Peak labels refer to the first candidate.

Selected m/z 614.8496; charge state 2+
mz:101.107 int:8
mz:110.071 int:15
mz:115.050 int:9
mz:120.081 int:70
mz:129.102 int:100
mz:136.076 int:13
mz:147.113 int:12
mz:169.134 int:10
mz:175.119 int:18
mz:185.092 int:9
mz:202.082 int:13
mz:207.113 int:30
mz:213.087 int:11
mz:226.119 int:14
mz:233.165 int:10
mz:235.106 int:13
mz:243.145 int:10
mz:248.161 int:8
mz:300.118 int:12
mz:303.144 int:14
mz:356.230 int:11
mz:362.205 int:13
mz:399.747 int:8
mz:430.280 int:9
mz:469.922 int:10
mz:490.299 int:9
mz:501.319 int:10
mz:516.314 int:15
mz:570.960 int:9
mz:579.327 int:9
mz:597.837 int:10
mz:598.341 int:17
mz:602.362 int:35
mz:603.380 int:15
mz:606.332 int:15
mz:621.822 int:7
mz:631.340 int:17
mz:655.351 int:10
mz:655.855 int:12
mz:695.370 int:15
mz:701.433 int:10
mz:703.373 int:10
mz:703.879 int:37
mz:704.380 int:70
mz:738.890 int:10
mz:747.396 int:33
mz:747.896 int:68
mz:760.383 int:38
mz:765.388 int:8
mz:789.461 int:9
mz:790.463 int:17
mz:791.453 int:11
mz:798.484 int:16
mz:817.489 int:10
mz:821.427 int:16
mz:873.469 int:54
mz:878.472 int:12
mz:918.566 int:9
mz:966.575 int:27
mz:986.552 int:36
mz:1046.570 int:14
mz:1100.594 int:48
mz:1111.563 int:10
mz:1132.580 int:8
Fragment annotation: 175.12 = y1 +R, 516.31 = y4 +LVE, 631.34 = y5 +D, 760.38 = y6 +E, 873.47 = y7 +I, 986.55 = y8 +I, 1100.59 = y9 +N, 243.15 = b2 +KN, 356.23 = b3 +I, 226.12 = b2-NH3, 695.37 = b6-H2O, 101.11 = a1, 606.33 = parent-NH3 2+
Interpretation: KNIIEDLVER, 99%
Modified residues: none
Monoisotopic mass: 1227.6823 Da
Intensity explained: 24%
Backbone bonds with an ion: 7 of 9
Protein: PpiC-type peptidyl-prolyl cis-trans isomerase (Amuc_0289, B2UMS5)
Observed mass: 1227.685 Da
Residues the ladder does not order: L7-E9
Looks chimeric with: GGSFSPDFEKWLKNTK, charge 3, m/z 614.31; its peaks: 115.05 = b2, 147.11 = y1, 202.08 = b3, 248.16 = y2, 362.21 = y3, 490.30 = y4, 603.38 = y5, 789.46 = y6

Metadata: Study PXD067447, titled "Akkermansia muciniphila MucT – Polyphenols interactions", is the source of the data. Taxon: Akkermansia muciniphila ATCC BAA-835. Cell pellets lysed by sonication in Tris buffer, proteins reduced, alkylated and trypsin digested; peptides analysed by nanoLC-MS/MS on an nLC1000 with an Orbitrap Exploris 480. Sample details: strain: MucT (ATCC BAA-835); material: cells; medium: basal medium; treatment: vehicle control; time: 12 h. Digest: trypsin. Measured on Orbitrap Exploris 480 (HCD).